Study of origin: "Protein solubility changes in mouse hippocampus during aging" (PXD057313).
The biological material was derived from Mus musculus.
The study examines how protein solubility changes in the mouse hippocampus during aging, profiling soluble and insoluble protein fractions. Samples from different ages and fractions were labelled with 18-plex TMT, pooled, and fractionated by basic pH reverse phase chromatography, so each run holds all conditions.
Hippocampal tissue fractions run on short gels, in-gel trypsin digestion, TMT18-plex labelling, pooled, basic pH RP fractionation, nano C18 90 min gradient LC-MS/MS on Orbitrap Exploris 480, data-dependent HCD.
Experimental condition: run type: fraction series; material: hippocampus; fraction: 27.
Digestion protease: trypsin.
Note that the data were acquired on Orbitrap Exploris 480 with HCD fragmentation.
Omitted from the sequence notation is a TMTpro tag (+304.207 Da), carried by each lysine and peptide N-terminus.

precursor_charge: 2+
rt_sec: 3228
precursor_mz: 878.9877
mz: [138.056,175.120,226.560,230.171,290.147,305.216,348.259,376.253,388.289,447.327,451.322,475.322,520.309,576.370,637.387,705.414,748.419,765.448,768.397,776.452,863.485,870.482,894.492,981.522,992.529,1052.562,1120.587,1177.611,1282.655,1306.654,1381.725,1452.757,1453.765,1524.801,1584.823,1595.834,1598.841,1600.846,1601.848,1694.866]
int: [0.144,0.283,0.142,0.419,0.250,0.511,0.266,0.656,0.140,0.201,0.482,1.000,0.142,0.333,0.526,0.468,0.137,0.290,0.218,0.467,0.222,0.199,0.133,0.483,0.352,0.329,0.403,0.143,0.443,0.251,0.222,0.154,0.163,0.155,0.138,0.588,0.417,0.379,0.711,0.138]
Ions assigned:
y1: 451.32
y3: 637.39
y4: 765.45
y5: 894.49
y6: 981.52
y7: 1052.56
y9: 1282.66
y10: 1381.73
b1: 376.25
b2: 475.32
b3: 576.37
b4: 705.41
b5: 776.45
b6: 863.49
b7: 992.53
b8: 1120.59
b9: 1177.61
b10: 1306.65
y4-NH3: 748.42
a1: 348.26
a2: 447.33
precursor-NH3++: 870.48
cleaved tag: 305.22
Putative peptide: AVTEASEQGEK, very strong, 99%
Modifications: only the fixed ones
Precursor mass error: +6.2 ppm
Backbone bonds with an ion: 10 of 10
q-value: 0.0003
Species: Mus musculus
Order not fixed by the main ion series: none